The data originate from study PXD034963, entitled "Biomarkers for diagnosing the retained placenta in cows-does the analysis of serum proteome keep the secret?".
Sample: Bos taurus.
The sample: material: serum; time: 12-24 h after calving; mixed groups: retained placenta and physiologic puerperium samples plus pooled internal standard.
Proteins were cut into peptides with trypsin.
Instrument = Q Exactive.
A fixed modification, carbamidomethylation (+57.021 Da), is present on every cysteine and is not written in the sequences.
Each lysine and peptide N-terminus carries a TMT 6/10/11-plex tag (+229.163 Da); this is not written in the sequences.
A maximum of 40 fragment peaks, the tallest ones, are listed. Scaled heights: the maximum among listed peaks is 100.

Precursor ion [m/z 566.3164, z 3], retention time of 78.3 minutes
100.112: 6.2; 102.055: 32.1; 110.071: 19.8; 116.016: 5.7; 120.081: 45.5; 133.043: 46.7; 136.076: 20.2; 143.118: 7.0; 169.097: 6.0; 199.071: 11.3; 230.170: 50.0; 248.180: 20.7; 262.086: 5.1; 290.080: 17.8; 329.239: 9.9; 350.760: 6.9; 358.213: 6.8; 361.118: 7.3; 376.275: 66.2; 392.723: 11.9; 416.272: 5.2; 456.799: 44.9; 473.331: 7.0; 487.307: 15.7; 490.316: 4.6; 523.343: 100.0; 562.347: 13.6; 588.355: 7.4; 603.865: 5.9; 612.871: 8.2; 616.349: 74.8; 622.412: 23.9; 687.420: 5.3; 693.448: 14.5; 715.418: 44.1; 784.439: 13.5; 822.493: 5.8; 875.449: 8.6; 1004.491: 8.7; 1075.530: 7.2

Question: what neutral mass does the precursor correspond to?
(m/z − 1.00728) × 3 = 1695.927 Da.

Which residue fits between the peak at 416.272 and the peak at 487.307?
Subtraction gives 71.035, which matches the residue mass of alanine (A) (71.037).

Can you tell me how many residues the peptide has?
Number of residues: 11.

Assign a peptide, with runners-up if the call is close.
  VSAEVCEAVFK 0.99

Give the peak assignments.
102.055  Imm-E
120.081  Imm-F
133.043  Imm-C(cam)
230.170  whole tag
262.086  internal CE-CO
290.080  internal CE
329.239  b1
361.118  internal CEA
376.275  y1
416.272  b2
487.307  b3
523.343  y2
588.355  a4
616.349  b4
622.412  y3
687.420  a5
693.448  y4
715.418  b5
822.493  y5
875.449  b6
1004.491  b7
1075.530  b8

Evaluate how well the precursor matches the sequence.
Computed m/z 566.3163, giving +0.1 ppm error.

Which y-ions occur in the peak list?
y1, y2, y3, y4 and y5.

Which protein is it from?
Sushi domain-containing protein (G3N0S9), residues 142 to 152.

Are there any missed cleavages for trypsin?
No.